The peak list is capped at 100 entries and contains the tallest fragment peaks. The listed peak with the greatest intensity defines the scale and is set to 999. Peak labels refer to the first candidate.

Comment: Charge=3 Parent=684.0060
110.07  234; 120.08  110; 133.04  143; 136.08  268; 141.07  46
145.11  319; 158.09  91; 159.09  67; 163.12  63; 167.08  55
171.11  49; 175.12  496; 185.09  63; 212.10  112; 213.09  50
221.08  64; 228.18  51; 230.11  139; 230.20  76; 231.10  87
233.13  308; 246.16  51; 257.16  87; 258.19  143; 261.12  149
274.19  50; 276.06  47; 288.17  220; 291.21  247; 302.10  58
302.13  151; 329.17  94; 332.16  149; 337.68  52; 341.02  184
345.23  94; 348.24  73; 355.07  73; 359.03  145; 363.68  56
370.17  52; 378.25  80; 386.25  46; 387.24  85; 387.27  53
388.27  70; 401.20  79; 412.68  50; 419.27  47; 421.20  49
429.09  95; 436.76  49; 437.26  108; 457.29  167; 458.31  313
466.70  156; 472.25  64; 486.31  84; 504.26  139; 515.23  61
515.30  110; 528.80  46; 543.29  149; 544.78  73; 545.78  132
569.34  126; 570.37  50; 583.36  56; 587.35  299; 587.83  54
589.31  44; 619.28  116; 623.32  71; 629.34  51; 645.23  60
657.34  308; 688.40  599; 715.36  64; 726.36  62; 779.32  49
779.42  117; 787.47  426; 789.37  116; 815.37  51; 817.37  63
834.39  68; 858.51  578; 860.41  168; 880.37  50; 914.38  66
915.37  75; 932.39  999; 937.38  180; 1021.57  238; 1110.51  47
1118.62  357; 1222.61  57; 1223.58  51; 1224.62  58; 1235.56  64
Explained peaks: 175.12: y_1, 619.28: y_5, 779.32: y_6, 880.37: y_7, 937.38: y_8, 258.19: b_1, 387.24: b_2, 486.31: b_3, 587.35: b_4, 158.09: y_1-NH3, 569.34: b_4-H2O, 230.20: a_1, 458.31: a_3, 133.04: imm C(cam), 145.11: cleaved tag
Rank 1: [iTRAQ4plex]-IEVTPSQTLGTC[Carbamidomethyl]PESMR, secure
Mods: an iTRAQ 4-plex tag on the N-terminus and carbamidomethylation on C12
Calculated monoisotopic mass: 2048.9993 Da
Share of listed intensity explained: 19%
Bond coverage: 9 of 16
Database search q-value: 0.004
Source protein: P2X purinoceptor 2 (P2rx2, Q8K3P1)
Protein positions: 115-131
Taxon: Mus musculus

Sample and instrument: Sample: Mus musculus. Recorded for this sample: material: sperm; itraq mix: Cmtm4 knockout and wild type. The peptides come from proteins digested with trypsin. Instrument of acquisition: Q Exactive.